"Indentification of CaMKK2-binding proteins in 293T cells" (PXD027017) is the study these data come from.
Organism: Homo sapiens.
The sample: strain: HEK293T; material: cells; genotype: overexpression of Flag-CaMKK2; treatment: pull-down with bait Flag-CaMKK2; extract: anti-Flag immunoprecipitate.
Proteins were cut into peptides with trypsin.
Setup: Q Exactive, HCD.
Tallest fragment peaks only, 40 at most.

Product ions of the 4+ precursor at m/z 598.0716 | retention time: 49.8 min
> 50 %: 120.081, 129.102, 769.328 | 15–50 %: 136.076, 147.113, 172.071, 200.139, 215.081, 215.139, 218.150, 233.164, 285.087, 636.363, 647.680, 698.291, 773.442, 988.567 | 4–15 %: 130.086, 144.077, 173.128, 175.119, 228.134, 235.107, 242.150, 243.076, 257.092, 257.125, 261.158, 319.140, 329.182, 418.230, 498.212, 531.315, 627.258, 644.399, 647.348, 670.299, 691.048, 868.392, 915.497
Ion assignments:
120.081 imm F
129.102 y1-H2O
636.363 y12++
218.150 y2
147.113 y1
773.442 y7
233.164 internal FI-CO
172.071 b2
988.567 y9
200.139 y2-H2O
130.086 y1-NH3
644.399 y6
319.140 b3
144.077 a2
531.315 y5
418.230 y4
329.182 y3-H2O
691.048 y19+++
242.150 internal IQ
261.158 internal FI
915.497 y17++
Call: NGFIQSLKDDPSVSKEILAEAK, very strong
Modified residues: none | Mass error: +1.5 ppm | Explained intensity: 60% | Bond coverage: 11 of 21 | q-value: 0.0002 | Protein match: Immunoglobulin G-binding protein A (spa, P38507) | Stretches of unproven order: N1-G2, I4-Q5, S6-D10, P11-V13, S14-K15, A19-E20
Likely interfering peptide: ELAQQVQQVAAEYC[Carbamidomethyl]R (3+, m/z 598.29): y1 175.119, y3 498.212, y4 627.258, y5 698.291, y6 769.328